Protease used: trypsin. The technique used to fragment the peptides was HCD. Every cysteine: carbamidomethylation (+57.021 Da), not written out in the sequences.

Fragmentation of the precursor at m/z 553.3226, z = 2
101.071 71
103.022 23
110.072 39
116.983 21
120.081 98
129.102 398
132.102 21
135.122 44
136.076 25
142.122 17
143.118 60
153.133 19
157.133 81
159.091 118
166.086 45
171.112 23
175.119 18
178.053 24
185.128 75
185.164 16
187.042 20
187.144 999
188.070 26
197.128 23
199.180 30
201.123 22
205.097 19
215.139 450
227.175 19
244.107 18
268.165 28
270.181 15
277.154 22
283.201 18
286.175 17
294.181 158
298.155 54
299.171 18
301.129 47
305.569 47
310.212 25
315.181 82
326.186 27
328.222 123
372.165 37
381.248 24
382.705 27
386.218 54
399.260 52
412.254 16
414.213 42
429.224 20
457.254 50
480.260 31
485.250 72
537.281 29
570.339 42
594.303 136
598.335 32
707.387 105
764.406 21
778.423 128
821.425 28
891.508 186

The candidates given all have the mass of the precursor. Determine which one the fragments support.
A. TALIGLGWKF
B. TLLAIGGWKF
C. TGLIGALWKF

B.

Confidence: firm, 99%
Marked peaks: imm F at 120.08; int(IG-CO) at 143.12; int(LA-CO) at 157.13; imm W at 159.09; y1 at 166.09; int(IG) at 171.11; int(LA) at 185.13; a2 at 187.14; b2-H2O at 197.13; int(LL-CO) at 199.18; b2 at 215.14; int(LL) at 227.18; int(GW) at 244.11; y2-NH3 at 277.15; y2 at 294.18; int(AIGG) at 299.17; int(GGW) at 301.13; b3-H2O at 310.21; int(WK) at 315.18; b3 at 328.22; b4-H2O at 381.25; b4 at 399.26; int(IGGW) at 414.21; int(GGWK) at 429.22; y3 at 480.26; y4 at 537.28; y5 at 594.30; y6 at 707.39; y7 at 778.42; y8 at 891.51